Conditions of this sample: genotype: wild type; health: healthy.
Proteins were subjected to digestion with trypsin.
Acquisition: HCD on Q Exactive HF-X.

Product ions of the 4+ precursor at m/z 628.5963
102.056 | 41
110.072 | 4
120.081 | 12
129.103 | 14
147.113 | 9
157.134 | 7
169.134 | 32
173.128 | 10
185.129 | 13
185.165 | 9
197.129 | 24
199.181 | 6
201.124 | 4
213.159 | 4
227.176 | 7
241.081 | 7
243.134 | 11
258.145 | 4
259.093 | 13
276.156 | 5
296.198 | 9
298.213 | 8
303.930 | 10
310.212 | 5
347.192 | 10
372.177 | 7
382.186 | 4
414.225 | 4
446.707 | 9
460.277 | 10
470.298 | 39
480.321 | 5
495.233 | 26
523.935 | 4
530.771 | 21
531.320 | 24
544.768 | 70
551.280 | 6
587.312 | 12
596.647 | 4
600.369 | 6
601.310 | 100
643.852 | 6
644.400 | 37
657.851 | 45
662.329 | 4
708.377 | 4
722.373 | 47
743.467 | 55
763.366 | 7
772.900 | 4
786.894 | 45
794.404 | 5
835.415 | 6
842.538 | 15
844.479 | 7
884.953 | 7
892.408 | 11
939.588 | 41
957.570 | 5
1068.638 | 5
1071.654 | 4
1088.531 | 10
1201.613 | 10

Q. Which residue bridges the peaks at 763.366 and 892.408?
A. The peaks are 129.042 apart, matching glutamate (E) with residue mass 129.043.

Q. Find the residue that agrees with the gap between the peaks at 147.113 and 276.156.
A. It works out to 129.043, which fits glutamate (E) (residue mass 129.043).

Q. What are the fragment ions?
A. y1 +K at 147.113, y2 +E at 276.156, y3 +A at 347.192, y4 +L at 460.277, y6 +LA at 644.400, y7 +V at 743.467, y8 +V at 842.538, y9 +P at 939.588, y9^2+ at 470.298, y10 +E at 1068.638, b3 +AWR at 414.225, b4 +H at 551.280, b6 +PD at 763.366, b6^2+ at 382.186, b7 +E at 892.408, b7^2+ at 446.707, b8^2+ +P at 495.233, b9 +V at 1088.531, b9^2+ at 544.768, b10 +L at 1201.613, b10^2+ at 601.310, b11^2+ +L at 657.851, b12^2+ +E at 722.373, b13^2+ +E at 786.894, b14^2+ +P at 835.415, b15^2+ +V at 884.953, y1-H2O at 129.103, y2-H2O at 258.145, LA-CO internal at 157.134, PV-CO internal at 169.134, LA internal at 185.129, VL-CO internal at 185.165, PV internal at 197.129, LL-CO internal at 199.181, VL internal at 213.159, LL internal at 227.176, EE-H2O internal at 241.081, LE internal at 243.134, EE internal at 259.093, PVV internal at 296.198, LAL internal at 298.213, PVL internal at 310.212, LEE internal at 372.177, PVVLA internal at 480.321, immonium E at 102.056, immonium H at 110.072

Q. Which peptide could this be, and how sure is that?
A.
- AWRHPDEPVLLEEPVVLALAEK - 99%